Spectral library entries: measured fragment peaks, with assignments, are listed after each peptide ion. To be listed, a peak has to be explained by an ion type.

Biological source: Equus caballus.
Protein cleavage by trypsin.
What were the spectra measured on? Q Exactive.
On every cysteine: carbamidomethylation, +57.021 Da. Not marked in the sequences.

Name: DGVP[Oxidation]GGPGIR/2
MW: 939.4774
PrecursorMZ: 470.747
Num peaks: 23
127.087 5 internal-GP-CO
143.082 10 internal-P[Oxidation]G-CO
145.061 3 a2+
155.082 5 internal-GP
158.093 2 y1-NH3+
171.077 12 internal-P[Oxidation]G
173.056 11 b2+
175.119 10 y1+
212.103 1 internal-GGP
228.098 5 internal-P[Oxidation]GG
244.129 6 a3+
250.153 2 y5++
272.124 3 b3+
345.225 2 y3+
382.173 4 internal-P[Oxidation]GGPG
425.251 3 y4-NH3+
442.278 6 y4+
482.272 2 y5-NH3+
495.257 3 internal-P[Oxidation]GGPGI
499.299 11 y5+
556.321 23 y6+
652.341 4 y7-NH3+
669.368 100 y7+
Match confidence: 90%